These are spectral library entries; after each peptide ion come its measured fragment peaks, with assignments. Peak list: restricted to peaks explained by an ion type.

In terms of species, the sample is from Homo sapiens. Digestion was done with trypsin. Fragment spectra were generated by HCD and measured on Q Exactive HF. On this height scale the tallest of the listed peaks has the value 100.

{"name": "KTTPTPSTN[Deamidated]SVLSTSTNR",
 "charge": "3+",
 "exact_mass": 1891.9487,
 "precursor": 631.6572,
 "data": [[158.092,2,"y1-NH3"],[159.113,3,"internal SV-CO"],[171.076,2,"internal ST-H2O"],[171.113,5,"internal TP-CO"],[173.128,2,"internal LS-CO"],[175.119,9,"y1"],[185.092,2,"internal PS"],[187.108,2,"internal SV"],[189.087,2,"internal ST"],[199.107,7,"internal TP"],[201.122,3,"internal LS"],[212.138,1,"b2-H2O"],[230.150,2,"b2"],[272.134,3,"y2-NH3"],[289.160,2,"y2"],[313.186,2,"b3-H2O"],[324.159,2,"y6-H2O^2+"],[331.196,7,"b3"],[373.183,2,"y3-NH3"],[390.208,11,"y3"],[401.166,8,"internal PSTN[Deamidated]"],[477.239,27,"y4"],[488.195,3,"internal PSTN[Deamidated]S"],[499.743,8,"b10-H2O^2+"],[508.750,6,"b10^2+"],[511.285,3,"b5-H2O"],[529.299,13,"b5"],[549.273,2,"b11-H2O^2+"],[578.287,39,"y5"],[599.269,2,"internal PTPSTN[Deamidated]"],[647.310,6,"y6-H2O"],[648.302,2,"y6-NH3"],[665.321,100,"y6"],[713.375,6,"b7"],[760.398,7,"y7-H2O"],[761.385,3,"y7-NH3"],[778.405,66,"y7"],[814.422,2,"b8"],[877.468,7,"y8"],[929.467,9,"b9"],[964.504,3,"y9"],[998.477,28,"b10-H2O"],[1016.487,26,"b10"],[1079.529,3,"y10"],[1087.557,6,"a11"],[1097.538,11,"b11-H2O"],[1115.558,34,"b11"]]}
Confidence in the match: 99%

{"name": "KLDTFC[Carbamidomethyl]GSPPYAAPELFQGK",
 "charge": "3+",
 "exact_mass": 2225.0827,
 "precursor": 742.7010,
 "data": [[199.108,3,"internal PE-CO"],[204.134,14,"y2"],[227.103,18,"internal PE"],[305.093,5,"internal C[Carbamidomethyl]GS"],[314.181,5,"y3-H2O"],[315.165,8,"y3-NH3"],[332.193,12,"y3"],[340.188,6,"b3-NH3"],[358.176,5,"internal PPY"],[409.724,48,"y7^2+"],[445.241,4,"y8^2+"],[446.204,5,"b8-H2O^2+"],[479.260,16,"y4"],[500.247,6,"internal PPYAA"],[503.736,7,"b9^2+"],[518.262,7,"internal ELFQ"],[543.255,5,"b10-H2O^2+"],[552.262,6,"b10^2+"],[592.348,20,"y5"],[615.309,10,"internal PELFQ"],[659.345,47,"y12^2+"],[721.388,15,"y6"],[765.358,7,"b6"],[801.413,5,"y7-NH3"],[818.442,100,"y7"],[889.477,26,"y8"],[891.402,41,"b8-H2O"],[909.413,58,"b8"],[1123.576,13,"y10"],[1220.619,23,"y11"],[1266.589,6,"b11"],[1408.657,6,"b13"]]}
Confidence in the match: 99%